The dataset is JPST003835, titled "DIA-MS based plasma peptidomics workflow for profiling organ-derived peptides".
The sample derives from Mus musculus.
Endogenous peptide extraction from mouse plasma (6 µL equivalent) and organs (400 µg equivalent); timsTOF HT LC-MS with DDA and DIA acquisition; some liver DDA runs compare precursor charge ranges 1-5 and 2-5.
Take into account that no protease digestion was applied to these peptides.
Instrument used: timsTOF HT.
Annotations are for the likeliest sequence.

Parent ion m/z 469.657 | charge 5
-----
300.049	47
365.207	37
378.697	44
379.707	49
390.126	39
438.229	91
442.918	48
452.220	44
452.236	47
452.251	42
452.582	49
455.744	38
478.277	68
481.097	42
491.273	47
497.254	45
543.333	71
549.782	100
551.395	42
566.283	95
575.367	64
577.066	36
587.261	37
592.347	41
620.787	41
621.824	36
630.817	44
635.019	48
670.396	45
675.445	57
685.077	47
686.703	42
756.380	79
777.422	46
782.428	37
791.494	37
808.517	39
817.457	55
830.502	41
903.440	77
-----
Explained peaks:
- 365.207: b3
- 378.697: b6++
- 452.220: b7++
- 566.283: b9++
- 621.824: b10-NH3++
- 756.380: b6
- 903.440: b7
Top candidate: HARVYEFLDKLDVVRSFLH 0.60
Measured neutral mass: 2343.249 Da